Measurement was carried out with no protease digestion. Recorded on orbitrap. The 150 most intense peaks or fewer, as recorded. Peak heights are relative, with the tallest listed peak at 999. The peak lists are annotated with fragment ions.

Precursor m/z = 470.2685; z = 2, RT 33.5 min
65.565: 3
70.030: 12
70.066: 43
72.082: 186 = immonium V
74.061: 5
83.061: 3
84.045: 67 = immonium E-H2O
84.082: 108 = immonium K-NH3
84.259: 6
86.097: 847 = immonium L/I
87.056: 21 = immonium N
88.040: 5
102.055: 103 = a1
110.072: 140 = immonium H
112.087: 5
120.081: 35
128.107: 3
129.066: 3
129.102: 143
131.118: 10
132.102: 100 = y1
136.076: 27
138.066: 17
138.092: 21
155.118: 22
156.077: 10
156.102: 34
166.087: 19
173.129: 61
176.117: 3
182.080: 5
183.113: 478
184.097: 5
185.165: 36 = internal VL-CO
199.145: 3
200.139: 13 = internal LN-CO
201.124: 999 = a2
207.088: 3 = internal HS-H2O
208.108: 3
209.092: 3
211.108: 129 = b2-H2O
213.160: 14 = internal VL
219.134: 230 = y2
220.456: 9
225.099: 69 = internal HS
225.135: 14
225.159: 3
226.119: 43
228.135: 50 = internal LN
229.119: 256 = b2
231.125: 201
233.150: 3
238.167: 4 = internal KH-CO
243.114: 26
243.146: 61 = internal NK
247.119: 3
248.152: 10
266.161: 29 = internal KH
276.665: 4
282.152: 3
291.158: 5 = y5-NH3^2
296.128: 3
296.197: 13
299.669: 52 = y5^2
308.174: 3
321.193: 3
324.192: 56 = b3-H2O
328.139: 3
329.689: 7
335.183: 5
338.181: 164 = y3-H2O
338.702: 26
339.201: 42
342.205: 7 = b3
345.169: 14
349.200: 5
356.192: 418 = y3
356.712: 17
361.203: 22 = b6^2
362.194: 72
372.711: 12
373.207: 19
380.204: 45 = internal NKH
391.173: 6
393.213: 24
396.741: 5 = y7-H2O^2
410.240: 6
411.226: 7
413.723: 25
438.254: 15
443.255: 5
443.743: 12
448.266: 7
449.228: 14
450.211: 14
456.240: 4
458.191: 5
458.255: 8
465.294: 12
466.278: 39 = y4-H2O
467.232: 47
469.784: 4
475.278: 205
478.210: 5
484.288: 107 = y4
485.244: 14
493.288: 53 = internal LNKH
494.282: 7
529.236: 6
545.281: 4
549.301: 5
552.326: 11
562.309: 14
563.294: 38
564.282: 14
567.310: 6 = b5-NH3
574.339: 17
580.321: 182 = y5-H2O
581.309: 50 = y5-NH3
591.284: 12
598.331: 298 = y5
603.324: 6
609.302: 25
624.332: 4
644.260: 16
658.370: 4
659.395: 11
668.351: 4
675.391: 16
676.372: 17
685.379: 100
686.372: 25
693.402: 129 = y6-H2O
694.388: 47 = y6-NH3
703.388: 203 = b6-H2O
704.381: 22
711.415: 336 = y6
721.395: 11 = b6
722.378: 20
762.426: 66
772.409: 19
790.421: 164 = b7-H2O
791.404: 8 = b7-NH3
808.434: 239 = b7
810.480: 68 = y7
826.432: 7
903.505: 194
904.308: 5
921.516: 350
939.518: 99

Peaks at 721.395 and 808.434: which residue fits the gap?
The match is serine (S): gap 87.039, residue mass 87.032.

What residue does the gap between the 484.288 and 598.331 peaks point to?
They sit 114.043 apart, and that matches asparagine (N) (residue mass 114.043).

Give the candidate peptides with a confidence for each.
1. EVLNKHSL (99%)

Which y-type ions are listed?
y1, y2, y3, y4, y5, y6 and y7.